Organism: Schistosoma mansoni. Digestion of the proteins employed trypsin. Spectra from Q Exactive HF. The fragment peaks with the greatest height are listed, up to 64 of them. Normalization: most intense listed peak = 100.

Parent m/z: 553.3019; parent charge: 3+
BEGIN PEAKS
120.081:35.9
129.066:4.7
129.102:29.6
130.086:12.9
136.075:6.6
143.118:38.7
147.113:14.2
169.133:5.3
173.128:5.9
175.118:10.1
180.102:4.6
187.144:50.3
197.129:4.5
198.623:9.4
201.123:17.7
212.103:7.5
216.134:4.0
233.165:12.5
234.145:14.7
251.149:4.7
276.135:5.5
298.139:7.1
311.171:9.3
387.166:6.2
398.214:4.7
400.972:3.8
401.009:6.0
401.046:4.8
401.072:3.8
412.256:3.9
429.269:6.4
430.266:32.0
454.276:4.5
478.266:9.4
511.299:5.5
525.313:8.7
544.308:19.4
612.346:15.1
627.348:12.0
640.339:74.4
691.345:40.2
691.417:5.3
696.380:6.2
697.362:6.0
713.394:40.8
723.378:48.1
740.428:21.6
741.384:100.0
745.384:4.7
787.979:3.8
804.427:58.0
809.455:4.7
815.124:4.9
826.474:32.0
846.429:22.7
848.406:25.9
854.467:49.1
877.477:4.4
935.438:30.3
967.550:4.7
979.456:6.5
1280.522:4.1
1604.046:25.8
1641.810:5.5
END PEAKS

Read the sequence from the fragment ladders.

Precursor neutral mass is 1656.884 Da (m/z 553.3019, charge state 3+).

Starting from water plus a proton (19.018), the y series reads from the C-terminus:
y1 147.113: +128.095 = K
y2 234.145: +87.032 = S
y4 430.266: +196.121 = possibly P + V
y5 544.308: +114.042 = N
y6 691.345: +147.037 = M(+15.99)
y7 804.427: +113.082 = L/I
Between the last y ion and the whole peptide (MH+): 853.46 = a gap, not read here

b ions in order from the N-terminus, measured from a proton (1.007):
b 454.276: +453.269 = a gap, not read here
b 525.313: +71.037 = A
b 640.339: +115.026 = D
b 741.384: +101.045 = T
b 854.467: +113.083 = L/I
b 967.550: +113.083 = L/I

From these steps alone: [453.269]ADTLLM[+15.9949]N[196.121]SK. L stands for leucine or isoleucine, which have the same mass.

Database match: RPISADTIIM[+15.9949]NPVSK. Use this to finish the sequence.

The gap of 453.269 is RPIS, calculated 453.270.
The gap of 196.121 is PV, calculated 196.121.
Calculated mass 1656.887 Da; observed 1656.884 Da.

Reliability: 0.99
Ion assignments: y1-18 at 129.102, y1-17 at 130.086, y1 at 147.113, internal PV-28 at 169.133, internal IS-28 at 173.128, b3-18^2+ at 175.118, internal PV at 197.129, internal IS at 201.123, internal NP at 212.103, y2-18 at 216.134, y2 at 234.145, internal NPV at 311.171, y4-18 at 412.256, y4 at 430.266, b4 at 454.276, b5 at 525.313, y5 at 544.308, a6 at 612.346, y6-64 at 627.348, b6 at 640.339, y6 at 691.345, a7 at 713.394, b7-18 at 723.378, y7-64 at 740.428, b7 at 741.384, y7 at 804.427, a8 at 826.474, b8 at 854.467, b9 at 967.550